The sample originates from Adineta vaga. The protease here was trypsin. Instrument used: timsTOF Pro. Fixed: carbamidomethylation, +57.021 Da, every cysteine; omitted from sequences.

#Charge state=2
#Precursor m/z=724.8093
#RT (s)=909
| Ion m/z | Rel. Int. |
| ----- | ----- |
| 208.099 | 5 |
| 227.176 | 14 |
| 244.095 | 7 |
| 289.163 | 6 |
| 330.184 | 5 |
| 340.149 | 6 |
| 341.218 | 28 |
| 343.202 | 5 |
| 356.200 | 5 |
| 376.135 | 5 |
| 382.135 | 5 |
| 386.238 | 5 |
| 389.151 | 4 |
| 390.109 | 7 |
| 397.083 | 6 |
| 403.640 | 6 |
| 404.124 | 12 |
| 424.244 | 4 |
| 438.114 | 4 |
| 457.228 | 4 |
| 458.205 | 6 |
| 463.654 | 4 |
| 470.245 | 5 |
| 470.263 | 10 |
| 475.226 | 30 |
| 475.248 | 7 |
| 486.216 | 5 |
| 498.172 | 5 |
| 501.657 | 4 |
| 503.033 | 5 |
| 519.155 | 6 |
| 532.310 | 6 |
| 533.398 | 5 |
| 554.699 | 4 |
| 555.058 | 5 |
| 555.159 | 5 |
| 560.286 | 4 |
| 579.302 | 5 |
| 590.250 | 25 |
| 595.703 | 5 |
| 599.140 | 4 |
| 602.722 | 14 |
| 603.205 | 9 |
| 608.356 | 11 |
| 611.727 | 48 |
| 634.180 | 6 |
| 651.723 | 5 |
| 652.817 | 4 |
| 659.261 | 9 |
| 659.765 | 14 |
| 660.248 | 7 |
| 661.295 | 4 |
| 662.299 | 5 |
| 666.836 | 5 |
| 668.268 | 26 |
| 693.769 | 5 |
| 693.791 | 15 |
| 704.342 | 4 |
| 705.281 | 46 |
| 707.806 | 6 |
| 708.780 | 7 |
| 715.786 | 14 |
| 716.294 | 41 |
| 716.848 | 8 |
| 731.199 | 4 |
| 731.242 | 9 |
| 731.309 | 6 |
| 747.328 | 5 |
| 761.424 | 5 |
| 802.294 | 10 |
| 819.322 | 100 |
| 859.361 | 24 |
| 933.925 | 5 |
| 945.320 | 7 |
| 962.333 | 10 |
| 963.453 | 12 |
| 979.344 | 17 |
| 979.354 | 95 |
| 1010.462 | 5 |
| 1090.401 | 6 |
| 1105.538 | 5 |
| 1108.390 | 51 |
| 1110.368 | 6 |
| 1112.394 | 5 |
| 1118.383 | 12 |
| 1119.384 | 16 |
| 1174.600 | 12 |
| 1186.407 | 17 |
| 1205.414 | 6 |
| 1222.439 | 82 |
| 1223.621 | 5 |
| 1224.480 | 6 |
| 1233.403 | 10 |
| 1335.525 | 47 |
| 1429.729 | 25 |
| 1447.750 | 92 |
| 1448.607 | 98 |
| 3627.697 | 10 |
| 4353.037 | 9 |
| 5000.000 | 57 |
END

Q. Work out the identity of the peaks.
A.
y2 +NR	289.16
y4 +GE	475.23
y5 +D	590.25
y6 +D	705.28
y7 +N	819.32
y8 +C	979.35
y9 +E	1108.39
y9²⁺	554.70
y10 +N	1222.44
y10²⁺	611.73
y11 +I	1335.53
y11²⁺	668.27
b2 +II	227.18
b3 +N	341.22
b4 +E	470.26
b7 +CND	859.36
y4-NH3	458.21
y7-NH3	802.29
y8-NH3	962.33
y9-H2O	1090.40
y10-NH3	1205.41
y10-H2O²⁺	602.72
y10-NH3²⁺	603.21
y11-H2O²⁺	659.26
prec-NH3²⁺	716.29
prec	1448.61
NE internal	244.10
CND internal	390.11
NEC internal	404.12
y11-H2O²⁺+i	659.77

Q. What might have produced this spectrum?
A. IINECNDDGENR
Match probability: 0.99